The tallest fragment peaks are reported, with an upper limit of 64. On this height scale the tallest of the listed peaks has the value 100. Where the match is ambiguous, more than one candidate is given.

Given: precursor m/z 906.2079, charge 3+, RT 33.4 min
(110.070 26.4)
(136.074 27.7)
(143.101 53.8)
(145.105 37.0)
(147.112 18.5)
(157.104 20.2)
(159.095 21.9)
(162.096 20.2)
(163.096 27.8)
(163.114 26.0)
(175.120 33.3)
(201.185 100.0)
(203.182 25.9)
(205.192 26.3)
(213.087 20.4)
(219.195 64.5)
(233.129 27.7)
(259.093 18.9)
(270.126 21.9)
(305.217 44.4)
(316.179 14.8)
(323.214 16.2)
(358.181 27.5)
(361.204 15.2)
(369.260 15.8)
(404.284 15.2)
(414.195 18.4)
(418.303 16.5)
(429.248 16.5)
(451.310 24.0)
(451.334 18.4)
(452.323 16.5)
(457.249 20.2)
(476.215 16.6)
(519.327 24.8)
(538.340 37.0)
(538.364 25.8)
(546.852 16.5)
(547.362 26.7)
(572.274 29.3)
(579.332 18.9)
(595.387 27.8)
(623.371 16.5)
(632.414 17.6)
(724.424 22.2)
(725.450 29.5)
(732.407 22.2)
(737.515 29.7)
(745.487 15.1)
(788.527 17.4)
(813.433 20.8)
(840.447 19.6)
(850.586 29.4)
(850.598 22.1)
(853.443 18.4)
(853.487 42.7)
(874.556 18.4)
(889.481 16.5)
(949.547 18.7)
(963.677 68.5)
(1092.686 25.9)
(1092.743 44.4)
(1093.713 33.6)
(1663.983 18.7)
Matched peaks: y1 +K(itraq8) 451.310; y2 +S 538.340; y3 +W 724.424; y4 +E 853.487; b1 +(itraq8)-K(itraq8) 737.515; b1++ 369.260; b2 +L 850.598; b3 +L 963.677; b4 +E 1092.743; b5++ +P 595.387; b7++ +PY 725.450; b9 +VD 1663.983; y5-NH3 949.547; int PPYVD 572.274; imm(Y) 136.074
Potential peptides:
1. (itraq8)-K(itraq8)LLEPPYVDSLEWSK(itraq8) (confidence 50%)
2. (itraq8)-K(itraq8)LLEPPYVDSIEWSK(itraq8) (confidence 50%)
Precursor neutral mass: 2715.602 Da

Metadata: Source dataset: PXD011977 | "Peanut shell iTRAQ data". The sample material stems from Arachis hypogaea. Sample details: run type: fraction series; material: shell; extract: high-pH reversed-phase peptide fraction; itraq channels: mixed treatment conditions. The protein sample was treated with trypsin for digestion. Acquisition instrument: TripleTOF 5600.